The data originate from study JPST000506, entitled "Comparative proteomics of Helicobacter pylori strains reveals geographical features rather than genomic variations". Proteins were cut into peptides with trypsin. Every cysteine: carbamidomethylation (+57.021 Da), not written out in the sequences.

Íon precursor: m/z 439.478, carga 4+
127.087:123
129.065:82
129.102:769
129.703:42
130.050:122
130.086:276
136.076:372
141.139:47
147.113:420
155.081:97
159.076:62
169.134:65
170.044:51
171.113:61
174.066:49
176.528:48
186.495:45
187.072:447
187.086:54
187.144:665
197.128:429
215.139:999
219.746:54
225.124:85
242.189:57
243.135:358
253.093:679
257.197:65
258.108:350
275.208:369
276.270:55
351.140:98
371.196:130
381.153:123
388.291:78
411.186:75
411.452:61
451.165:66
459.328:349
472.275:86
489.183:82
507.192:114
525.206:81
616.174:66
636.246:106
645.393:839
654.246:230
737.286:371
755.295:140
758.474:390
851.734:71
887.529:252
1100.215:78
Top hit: DHQGSETIEIGEAIKK
How sure: 99%
Modifications: none; Matched intensity: 80%; Bonds covered: 12 of 15; Order not shown by the fragments: D1-H2, G4-S5, G11-E12
Peak labels: {"y1-18": 129.10, "y1-17": 130.09, "y1": 147.11, "internal-GE-28": 159.08, "internal-IG": 171.11, "internal-GE": 187.07, "internal-TI-28": 187.14, "internal-TI-18": 197.13, "internal-TI": 215.14, "internal-IE-18": 225.12, "internal-IE": 243.14, "b2": 253.09, "y2-18": 257.20, "internal-GEA": 258.11, "y2": 275.21, "b3": 381.15, "y3": 388.29, "y4": 459.33, "b5-18": 507.19, "b5": 525.21, "y6": 645.39, "b6": 654.25, "b7-18": 737.29, "b7": 755.30, "y7": 758.47, "y8": 887.53}